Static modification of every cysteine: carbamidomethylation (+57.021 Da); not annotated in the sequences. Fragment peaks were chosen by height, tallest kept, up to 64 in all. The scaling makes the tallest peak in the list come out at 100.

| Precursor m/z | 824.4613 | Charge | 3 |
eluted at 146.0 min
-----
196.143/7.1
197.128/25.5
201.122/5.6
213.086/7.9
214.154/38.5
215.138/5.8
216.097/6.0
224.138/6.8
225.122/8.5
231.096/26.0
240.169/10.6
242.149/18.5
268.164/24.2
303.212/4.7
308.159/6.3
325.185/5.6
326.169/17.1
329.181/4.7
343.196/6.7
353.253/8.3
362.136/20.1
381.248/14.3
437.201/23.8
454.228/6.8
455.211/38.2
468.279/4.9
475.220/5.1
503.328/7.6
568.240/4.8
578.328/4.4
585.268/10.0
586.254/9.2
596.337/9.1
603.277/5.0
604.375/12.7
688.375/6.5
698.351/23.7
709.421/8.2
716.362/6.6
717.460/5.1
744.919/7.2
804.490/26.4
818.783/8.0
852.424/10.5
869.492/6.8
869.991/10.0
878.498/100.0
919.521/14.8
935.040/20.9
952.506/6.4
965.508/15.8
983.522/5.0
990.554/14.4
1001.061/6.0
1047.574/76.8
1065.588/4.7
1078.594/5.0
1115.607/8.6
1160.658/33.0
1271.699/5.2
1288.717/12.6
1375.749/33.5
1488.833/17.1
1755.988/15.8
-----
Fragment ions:
mz,ion
197.13,int. LT-H2O
201.12,int. LS
213.09,int. TE-H2O
214.15,a_2
215.14,int. LT
216.10,int. SQ
224.14,b_2-H2O
225.12,b_2-NH3
231.10,int. TE
242.15,b_2
268.16,int. LPG
303.21,y_2
325.19,b_3-H2O
326.17,b_3-NH3
329.18,int. LSQ
343.20,b_3
362.14,int. TEM
381.25,int. LPGI
454.23,b_4-H2O
455.21,b_4-NH3
468.28,int. PGILS
475.22,int. LTEM
503.33,y_4
585.27,b_5-H2O
586.25,b_5-NH3
596.34,int. PGILSQ
603.28,b_5
604.38,y_5
688.38,y_13++
698.35,b_6-H2O
716.36,b_6
717.46,y_6
744.92,y_14++
804.49,y_7
818.78,precursor-NH3+++
852.42,b_8-H2O
869.49,y_17-H2O++
869.99,y_17-NH3++
878.50,y_17++
919.52,y_8
935.04,y_18++
965.51,b_9-H2O
983.52,b_9
990.55,y_9
1047.57,y_10
1078.59,b_10-H2O
1115.61,y_21++
1160.66,y_11
1271.70,y_12-NH3
1288.72,y_12
1375.75,y_13
1488.83,y_14
1755.99,y_17
Peptide: QLTEMLPGILSQLGADSLTSLRK - probable
Formula: C107H187N29O35S
Calculated mass: 2470.3465 Da
Precursor error: +6.3 ppm
Bonds covered: 16 of 22
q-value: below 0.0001

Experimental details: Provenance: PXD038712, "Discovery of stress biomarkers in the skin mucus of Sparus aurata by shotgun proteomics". The specimen is from Sparus aurata. The sample: material: skin mucus; treatment: hypoxia. Enzymatic digestion was performed using trypsin. The experiment used Q Exactive as its mass spectrometer.